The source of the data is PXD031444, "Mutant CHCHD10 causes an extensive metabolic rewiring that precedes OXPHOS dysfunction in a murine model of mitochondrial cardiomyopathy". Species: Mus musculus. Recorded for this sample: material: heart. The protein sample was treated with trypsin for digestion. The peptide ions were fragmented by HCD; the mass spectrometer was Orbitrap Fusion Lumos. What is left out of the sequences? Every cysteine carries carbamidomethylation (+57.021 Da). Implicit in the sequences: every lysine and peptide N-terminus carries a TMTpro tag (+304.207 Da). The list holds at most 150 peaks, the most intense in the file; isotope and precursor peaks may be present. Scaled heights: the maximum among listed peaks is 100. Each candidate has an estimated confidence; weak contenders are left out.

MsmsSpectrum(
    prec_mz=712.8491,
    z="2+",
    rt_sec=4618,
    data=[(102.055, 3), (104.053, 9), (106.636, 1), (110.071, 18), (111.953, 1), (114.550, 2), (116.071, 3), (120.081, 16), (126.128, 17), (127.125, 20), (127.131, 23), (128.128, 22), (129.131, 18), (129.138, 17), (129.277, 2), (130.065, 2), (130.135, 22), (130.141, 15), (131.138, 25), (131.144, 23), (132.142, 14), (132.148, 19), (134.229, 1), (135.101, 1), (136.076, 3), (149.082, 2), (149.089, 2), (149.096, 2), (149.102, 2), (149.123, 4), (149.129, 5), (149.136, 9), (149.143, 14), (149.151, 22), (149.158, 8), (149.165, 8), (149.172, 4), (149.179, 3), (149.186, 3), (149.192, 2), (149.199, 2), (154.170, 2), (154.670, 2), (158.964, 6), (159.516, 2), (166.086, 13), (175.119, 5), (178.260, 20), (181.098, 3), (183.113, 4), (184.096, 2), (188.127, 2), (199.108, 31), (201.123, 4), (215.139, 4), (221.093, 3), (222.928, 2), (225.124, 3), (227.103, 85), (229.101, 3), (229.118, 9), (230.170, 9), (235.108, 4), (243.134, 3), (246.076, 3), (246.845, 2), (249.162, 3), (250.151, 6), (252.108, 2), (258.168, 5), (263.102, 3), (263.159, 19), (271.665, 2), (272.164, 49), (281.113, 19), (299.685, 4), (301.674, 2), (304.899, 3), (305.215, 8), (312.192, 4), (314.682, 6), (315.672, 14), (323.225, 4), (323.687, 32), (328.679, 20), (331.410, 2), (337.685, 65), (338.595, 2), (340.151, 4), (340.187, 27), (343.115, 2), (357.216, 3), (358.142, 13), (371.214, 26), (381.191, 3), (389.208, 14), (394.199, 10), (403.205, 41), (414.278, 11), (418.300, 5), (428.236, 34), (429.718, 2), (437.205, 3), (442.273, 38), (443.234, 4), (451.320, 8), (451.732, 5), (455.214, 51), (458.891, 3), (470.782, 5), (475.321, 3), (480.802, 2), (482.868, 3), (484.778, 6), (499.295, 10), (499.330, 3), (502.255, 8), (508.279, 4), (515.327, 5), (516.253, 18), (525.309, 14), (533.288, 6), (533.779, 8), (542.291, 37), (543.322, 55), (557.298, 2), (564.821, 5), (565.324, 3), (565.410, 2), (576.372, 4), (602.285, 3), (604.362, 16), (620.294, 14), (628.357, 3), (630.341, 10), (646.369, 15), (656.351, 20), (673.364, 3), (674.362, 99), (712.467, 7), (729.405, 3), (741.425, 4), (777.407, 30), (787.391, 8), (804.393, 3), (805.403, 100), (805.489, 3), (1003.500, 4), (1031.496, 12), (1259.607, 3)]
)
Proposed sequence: HTMMPELDF
Match probability: 0.99
Precursor error: +2.5 ppm | Bond coverage: 8 of 8 | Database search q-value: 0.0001 | Species: Mus musculus | Precursor neutral mass: 1423.684 Da
Peak annotations: 166.086 y1; 281.113 y2; 394.199 y3; 620.294 y5; 442.273 b1; 543.322 b2; 674.362 b3; 805.403 b4; 403.205 b4^2; 451.732 b5^2; 1031.496 b6; 516.253 b6^2; 1259.607 b8; 263.102 y2-H2O; 602.285 y5-H2O; 525.309 b2-H2O; 656.351 b3-H2O; 787.391 b4-H2O; 414.278 a1; 515.327 a2; 646.369 a3; 777.407 a4; 1003.500 a6; 340.187 internal-PEL; 358.142 internal-MPE; 455.214 internal-PELD; 102.055 imm(E); 104.053 imm(M); 110.071 imm(H); 120.081 imm(F); 305.215 intact tag; 126.128 tag reporter; 127.125 tag reporter; 127.131 tag reporter; 128.128 tag reporter; 129.131 tag reporter; 129.138 tag reporter; 130.135 tag reporter; 130.141 tag reporter; 131.138 tag reporter; 131.144 tag reporter; 132.142 tag reporter; 132.148 tag reporter